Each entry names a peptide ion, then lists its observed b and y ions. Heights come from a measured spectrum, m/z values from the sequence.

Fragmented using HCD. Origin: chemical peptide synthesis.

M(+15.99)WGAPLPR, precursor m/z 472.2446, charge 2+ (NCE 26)
796.446, 14% <y7>
769.370, 1% <b7>
672.317, 2% <b6>
610.367, 100% <y6>
553.346, 16% <y5>
482.309, 67% <y4>
462.181, 15% <b4>
398.727, 1% <y7²⁺>
391.143, 18% <b3>
385.256, 2% <y3>
334.122, 29% <b2>
272.172, 8% <y2>
241.658, 16% <y4²⁺>
175.119, 1% <y1>

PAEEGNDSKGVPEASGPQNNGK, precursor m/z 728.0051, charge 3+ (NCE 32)
1254.607, 12% <y13>
1098.517, 100% <y11>
1084.491, 24% <b11>
1042.978, 9% <y21²⁺>
1007.459, 5% <y20²⁺>
1001.465, 14% <y10>
985.422, 16% <b10>
942.938, 7% <y19²⁺>
928.401, 8% <b9>
878.416, 12% <y18²⁺>
872.422, 38% <y9>
801.385, 29% <y8>
714.353, 23% <y7>
713.274, 18% <b7>
657.331, 19% <y6>
598.247, 4% <b6>
549.762, 34% <y11²⁺>
542.749, 6% <b11²⁺>
501.236, 3% <y10²⁺>
493.215, 15% <b10²⁺>
484.204, 14% <b5>
432.220, 9% <y4>
427.182, 12% <b4>
318.177, 3% <y3>
298.140, 33% <b3>
204.134, 7% <y2>
169.097, 32% <b2>
147.113, 5% <y1>

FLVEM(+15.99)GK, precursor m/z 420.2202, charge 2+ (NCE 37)
579.281, 57% <y5>
480.212, 33% <y4>
351.170, 55% <y3>
261.160, 32% <b2>
204.134, 61% <y2>
147.113, 100% <y1>

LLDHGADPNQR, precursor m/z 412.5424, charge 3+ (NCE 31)
757.359, 32% <y7>
722.347, 23% <b7>
700.337, 6% <y6>
629.300, 7% <y5>
607.320, 8% <b6>
561.768, 35% <y10²⁺>
536.283, 5% <b5>
514.273, 100% <y4>
505.226, 22% <y9²⁺>
479.261, 5% <b4>
447.712, 40% <y8²⁺>
417.220, 32% <y3>
361.677, 4% <b7²⁺>
303.178, 18% <y2>
257.640, 36% <y4²⁺>
240.134, 4% <b4²⁺>
227.175, 5% <b2>
175.119, 14% <y1>

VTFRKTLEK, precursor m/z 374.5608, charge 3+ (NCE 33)
921.552, 3% <y7>
774.483, 7% <y6>
733.436, 1% <b6>
632.388, 3% <b5>
511.803, 100% <y8²⁺>
504.293, 2% <b4>
490.287, 15% <y4>
461.279, 37% <y7²⁺>
389.239, 11% <y3>
387.745, 3% <y6²⁺>
276.155, 21% <y2>
201.123, 9% <b2>
147.113, 83% <y1>

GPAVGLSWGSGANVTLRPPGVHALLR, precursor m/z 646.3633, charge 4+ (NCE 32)
1044.577, 14% <y20²⁺>
1001.061, 14% <y19²⁺>
969.479, 85% <b11>
959.578, 21% <y9>
909.487, 6% <b19²⁺>
908.021, 100% <y18²⁺>
879.510, 27% <y17²⁺>
835.994, 31% <y16²⁺>
807.484, 12% <y15²⁺>
771.965, 41% <y14²⁺>
714.944, 33% <y13²⁺>
667.710, 6% <y19³⁺>
665.409, 88% <y12²⁺>
614.885, 16% <y11²⁺>
558.343, 5% <y10²⁺>
495.293, 7% <b6>
480.293, 10% <y9²⁺>
476.965, 4% <y13³⁺>
472.324, 8% <y4>
443.942, 6% <y12³⁺>
401.287, 5% <y3>
382.208, 12% <b5>
325.187, 14% <b4>
305.195, 12% <y5²⁺>
288.203, 4% <y2>
226.119, 42% <b3>
175.119, 36% <y1>
155.081, 45% <b2>

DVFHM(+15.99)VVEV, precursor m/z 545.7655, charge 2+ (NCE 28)
973.445, 43% <b8>
844.402, 77% <b7>
745.334, 100% <b6>
646.265, 37% <b5>
499.230, 10% <b4>
373.171, 14% <b6²⁺>
247.129, 13% <y2>
215.103, 7% <b2>
118.086, 44% <y1>

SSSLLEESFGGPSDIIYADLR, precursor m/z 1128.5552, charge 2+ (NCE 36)
1510.754, 33% <y14>
1423.722, 19% <y13>
1276.653, 43% <y12>
1219.632, 24% <y11>
1162.610, 24% <y10>
863.499, 30% <y7>
750.414, 7% <y6>
637.330, 22% <y5>
474.267, 6% <y4>
403.230, 5% <y3>
375.187, 6% <b4>
288.203, 100% <y2>
262.103, 5% <b3>
175.119, 28% <y1>

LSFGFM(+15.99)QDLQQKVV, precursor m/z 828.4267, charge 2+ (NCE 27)
1542.762, 3% <y13>
1455.730, 13% <y12>
1439.699, 5% <b12>
1311.604, 46% <b11>
1308.662, 56% <y11>
1251.640, 20% <y10>
1183.545, 41% <b10>
1104.572, 56% <y9>
1055.487, 31% <b9>
957.536, 35% <y8>
942.403, 39% <b8>
829.478, 29% <y7>
827.376, 16% <b7>
771.885, 20% <y13²⁺>
769.887, 98% <b13²⁺>
728.369, 89% <y12²⁺>
720.353, 26% <b12²⁺>
714.451, 28% <y6>
699.317, 29% <b6>
654.834, 9% <y11²⁺>
626.324, 9% <y10²⁺>
601.367, 43% <y5>
552.790, 3% <y9²⁺>
552.282, 21% <b5>
473.308, 59% <y4>
405.213, 23% <b4>
348.192, 5% <b3>
345.250, 100% <y3>
217.155, 30% <y2>
201.123, 40% <b2>
118.086, 2% <y1>

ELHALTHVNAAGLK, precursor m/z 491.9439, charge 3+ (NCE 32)
809.463, 9% <y8>
672.404, 50% <y7>
665.362, 10% <b6>
616.349, 46% <y12²⁺>
607.817, 19% <b12²⁺>
579.307, 10% <b11²⁺>
573.336, 67% <y6>
547.819, 60% <y11²⁺>
543.788, 15% <b10²⁺>
512.301, 20% <y10²⁺>
508.270, 17% <b9²⁺>
459.293, 15% <y5>
455.759, 29% <y9²⁺>
451.230, 16% <b4>
405.235, 46% <y8²⁺>
401.714, 25% <b7²⁺>
388.255, 17% <y4>
380.193, 37% <b3>
317.218, 18% <y3>
260.197, 11% <y2>
243.134, 9% <b2>
226.119, 13% <b4²⁺>
159.113, 8% <y3²⁺>
147.113, 100% <y1>

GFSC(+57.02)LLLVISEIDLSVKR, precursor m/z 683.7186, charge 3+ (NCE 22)
1258.737, 1% <y11>
1159.668, 3% <y10>
1046.584, 4% <y9>
1003.565, 1% <b9>
959.552, 3% <y8>
923.029, 100% <y16²⁺>
890.480, 2% <b8>
879.513, 32% <y15²⁺>
830.509, 1% <y7>
799.498, 36% <y14²⁺>
791.412, 2% <b7>
742.956, 45% <y13²⁺>
717.425, 1% <y6>
686.414, 34% <y12²⁺>
678.328, 4% <b6>
629.872, 16% <y11²⁺>
602.398, 2% <y5>
580.338, 8% <y10²⁺>
565.244, 4% <b5>
523.796, 5% <y9²⁺>
480.280, 1% <y8²⁺>
452.160, 2% <b4>
415.758, 1% <y7²⁺>
303.214, 1% <y2>
292.129, 6% <b3>
205.097, 14% <b2>
175.119, 2% <y1>

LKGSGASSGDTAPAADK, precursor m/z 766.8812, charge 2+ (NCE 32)
1419.671, 1% <y16>
1386.650, 7% <b16>
1291.576, 71% <y15>
1271.623, 6% <b15>
1234.555, 13% <y14>
1200.585, 5% <b14>
1147.523, 16% <y13>
1129.548, 2% <b13>
1090.501, 8% <y12>
1032.496, 28% <b12>
1019.464, 31% <y11>
961.458, 4% <b11>
932.432, 19% <y10>
860.411, 10% <b10>
845.400, 17% <y9>
788.378, 6% <y8>
745.384, 1% <b9>
710.339, 56% <y16²⁺>
693.828, 2% <b16²⁺>
688.362, 4% <b8>
673.352, 24% <y7>
646.292, 2% <y15²⁺>
601.330, 6% <b7>
600.796, 1% <b14²⁺>
572.304, 14% <y6>
565.278, 1% <b13²⁺>
516.751, 1% <b12²⁺>
514.298, 11% <b6>
501.267, 100% <y5>
443.261, 2% <b5>
404.214, 6% <y4>
386.240, 4% <b4>
333.177, 18% <y3>
299.208, 7% <b3>
262.140, 24% <y2>
242.186, 31% <b2>
147.113, 15% <y1>

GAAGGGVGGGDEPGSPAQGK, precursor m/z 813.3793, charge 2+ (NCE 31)
1426.656, 4% <y17>
1422.624, 3% <b18>
1369.634, 4% <y16>
1312.613, 8% <y15>
1294.566, 3% <b17>
1255.591, 11% <y14>
1156.523, 91% <y13>
1126.476, 10% <b15>
1099.501, 28% <y12>
1042.480, 16% <y11>
1039.444, 2% <b14>
985.458, 6% <y10>
885.370, 15% <b12>
870.432, 17% <y9>
756.327, 6% <b11>
749.350, 5% <y18²⁺>
741.389, 100% <y8>
713.831, 4% <y17²⁺>
685.321, 3% <y16²⁺>
656.810, 3% <y15²⁺>
644.336, 8% <y7>
641.300, 2% <b10>
628.299, 3% <y14²⁺>
587.315, 11% <y6>
584.279, 4% <b9>
578.765, 3% <y13²⁺>
550.254, 2% <y12²⁺>
527.257, 7% <b8>
500.283, 95% <y5>
470.236, 20% <b7>
403.230, 7% <y4>
371.167, 22% <b6>
332.193, 14% <y3>
314.146, 6% <b5>
257.124, 6% <b4>
204.134, 27% <y2>
200.103, 4% <b3>
147.113, 5% <y1>
129.066, 5% <b2>